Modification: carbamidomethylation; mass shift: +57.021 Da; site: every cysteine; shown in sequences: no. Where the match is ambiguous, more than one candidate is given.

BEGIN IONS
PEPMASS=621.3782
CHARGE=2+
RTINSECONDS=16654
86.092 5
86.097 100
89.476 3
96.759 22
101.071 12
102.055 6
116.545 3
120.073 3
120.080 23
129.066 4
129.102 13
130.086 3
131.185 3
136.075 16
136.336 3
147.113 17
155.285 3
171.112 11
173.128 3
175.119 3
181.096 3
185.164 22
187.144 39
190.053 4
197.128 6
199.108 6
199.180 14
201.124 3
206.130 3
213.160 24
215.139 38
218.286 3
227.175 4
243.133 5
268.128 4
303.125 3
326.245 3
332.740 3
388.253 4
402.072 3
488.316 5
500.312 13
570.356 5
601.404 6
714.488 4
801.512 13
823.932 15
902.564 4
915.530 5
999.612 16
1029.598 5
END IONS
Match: EIPTSLLLLSR (very high, 99%)
PTMs: none | Formula: C56H100N14O17 | Theoretical neutral mass: 1240.7391 Da | Error: +2.2 ppm | Intensity explained: 39% | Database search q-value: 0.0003 | Residues whose order the peaks leave open: E1-I2, L8-S10
Peak assignments: 86.097: imm. L/I, 102.055: a1, 175.119: y1, 215.139: a2, 243.133: b2, 488.316: y4, 500.312: y9²⁺, 601.404: y5, 714.488: y6, 801.512: y7, 902.564: y8, 999.612: y9

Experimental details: In terms of species, the sample is from Trichoplax sp. H2. Experimental condition: material: whole animals. The peptides result from digestion with trypsin. Which instrument and fragmentation? Q Exactive and HCD.